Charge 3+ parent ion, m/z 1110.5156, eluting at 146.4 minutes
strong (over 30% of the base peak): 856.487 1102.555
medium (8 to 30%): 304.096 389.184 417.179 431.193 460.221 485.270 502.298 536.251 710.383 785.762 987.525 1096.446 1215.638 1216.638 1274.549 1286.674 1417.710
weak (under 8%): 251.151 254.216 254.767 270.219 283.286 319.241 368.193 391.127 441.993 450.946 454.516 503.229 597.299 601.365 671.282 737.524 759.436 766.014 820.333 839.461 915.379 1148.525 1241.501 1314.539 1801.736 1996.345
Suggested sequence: GMDIFSGQMEGSMGNLSGIMALDMPSAVQNLK, highly likely
Mods: none
Chemical formula: C139H229N37O47S5
Error: -0.6 ppm
Bonds covered: 12 of 31
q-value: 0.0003
Protein: Plakophilin 3a (PKP3, A0A671U3G5)
Protein's organism: Sparus aurata
Precursor neutral mass: 3328.525 Da
Residues whose order the peaks leave open: G1-D3, F5-E10, G11-I19, S26-A27, Q29-K32
Identified fragments: b3 at 304.096, a4 at 389.184, b4 at 417.179, MALD internal at 431.193, y4-NH3 at 485.270, y4 at 502.298, PSAVQN internal at 597.299, y5 at 601.365, y7 at 759.436, y8-NH3 at 839.461, y8 at 856.487, y9 at 987.525, b10 at 1096.446, y10 at 1102.555, y11 at 1215.638, y11 isotope at 1216.638, y12 at 1286.674, y13 at 1417.710

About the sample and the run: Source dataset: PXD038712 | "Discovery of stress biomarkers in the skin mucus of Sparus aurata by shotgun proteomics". Source species: Sparus aurata. Peptides were produced with trypsin as the protease. The measurements were made on Q Exactive.